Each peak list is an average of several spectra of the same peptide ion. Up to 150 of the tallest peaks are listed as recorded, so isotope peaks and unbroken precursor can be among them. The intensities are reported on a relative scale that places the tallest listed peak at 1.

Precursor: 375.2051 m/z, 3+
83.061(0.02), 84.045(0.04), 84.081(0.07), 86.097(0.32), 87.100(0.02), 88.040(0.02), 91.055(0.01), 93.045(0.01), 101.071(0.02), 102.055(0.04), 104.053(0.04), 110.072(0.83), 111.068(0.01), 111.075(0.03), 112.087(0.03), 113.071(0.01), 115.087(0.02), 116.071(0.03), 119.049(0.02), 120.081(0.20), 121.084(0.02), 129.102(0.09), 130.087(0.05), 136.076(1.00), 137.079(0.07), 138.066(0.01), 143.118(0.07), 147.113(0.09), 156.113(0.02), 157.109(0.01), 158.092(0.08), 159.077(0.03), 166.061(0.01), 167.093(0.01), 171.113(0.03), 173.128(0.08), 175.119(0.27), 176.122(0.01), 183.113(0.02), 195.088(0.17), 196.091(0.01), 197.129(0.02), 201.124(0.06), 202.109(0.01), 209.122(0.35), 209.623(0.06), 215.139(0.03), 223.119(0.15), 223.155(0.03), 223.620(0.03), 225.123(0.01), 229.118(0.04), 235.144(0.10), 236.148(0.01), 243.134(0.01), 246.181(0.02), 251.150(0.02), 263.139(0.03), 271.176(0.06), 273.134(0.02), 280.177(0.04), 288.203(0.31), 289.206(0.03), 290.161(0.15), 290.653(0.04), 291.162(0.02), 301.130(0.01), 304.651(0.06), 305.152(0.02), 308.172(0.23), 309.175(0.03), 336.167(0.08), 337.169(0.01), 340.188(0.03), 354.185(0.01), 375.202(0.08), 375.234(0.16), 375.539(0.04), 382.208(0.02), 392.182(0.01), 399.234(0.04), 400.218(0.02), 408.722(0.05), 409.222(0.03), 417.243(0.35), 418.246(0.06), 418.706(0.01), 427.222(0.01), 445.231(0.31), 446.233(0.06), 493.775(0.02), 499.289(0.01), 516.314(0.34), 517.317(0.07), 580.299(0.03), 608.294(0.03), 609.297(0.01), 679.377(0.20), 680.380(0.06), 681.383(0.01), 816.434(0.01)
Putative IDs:
1. HGLHYVELR, probability 0.99
Modified residues: none
Intensity explained: 79%
Backbone bonds with an ion: 8 of 8
Protein match: Adenosine deaminase (add, P22333)
Residues: 90-98
Protein's organism: Escherichia coli
Residues whose order the peaks leave open: none
Peak assignments: E-18 immonium at 84.045 | L/I immonium at 86.097 | L/I immonium isotope at 87.100 | E immonium at 102.055 | H immonium at 110.072 | H immonium isotope at 111.075 | R-17 immonium at 112.087 | Y immonium at 136.076 | Y immonium isotope at 137.079 | internal GL-28 at 143.118 | y1-18 at 157.109 | y1-17 at 158.092 | a2 at 167.093 | internal GL at 171.113 | y1 at 175.119 | y1 isotope at 176.122 | b2 at 195.088 | b2 isotope at 196.091 | internal VE-28 at 201.124 | internal EL-28 at 215.139 | b4^2+ at 223.119 | internal LH-28 at 223.155 | b4^2+ isotope at 223.620 | internal EL-18 at 225.123 | internal VE at 229.118 | internal YV-28 at 235.144 | internal YV-28 isotope at 236.148 | internal EL at 243.134 | internal LH at 251.150 | internal YV at 263.139 | y2-17 at 271.176 | internal HY-28 at 273.134 | a3 at 280.177 | y2 at 288.203 | y2 isotope at 289.206 | b3-18 at 290.161 | b3-18 isotope at 291.162 | internal HY at 301.130 | b5^2+ at 304.651 | b5^2+ isotope at 305.152 | b3 at 308.172 | b3 isotope at 309.175 | y5^2+ at 340.188 | b6^2+ at 354.185 | prec^3+ at 375.202 | prec^3+ isotope at 375.539 | internal YVE at 392.182 | y3-18 at 399.234 | y3-17 at 400.218 | y6^2+ at 408.722 | y6^2+ isotope at 409.222 | y3 at 417.243 | y3 isotope at 418.246 | b7^2+ at 418.706 | b4-18 at 427.222 | b4 at 445.231 | b4 isotope at 446.233 | y8^2+ at 493.775 | y4-17 at 499.289 | y4 at 516.314 | y4 isotope at 517.317 | a5 at 580.299 | b5 at 608.294 | b5 isotope at 609.297 | y5 at 679.377 | y5 isotope at 680.380 | y5 2nd isotope at 681.383 | y6 at 816.434

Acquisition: The material is from Escherichia coli. Frag. method: HCD.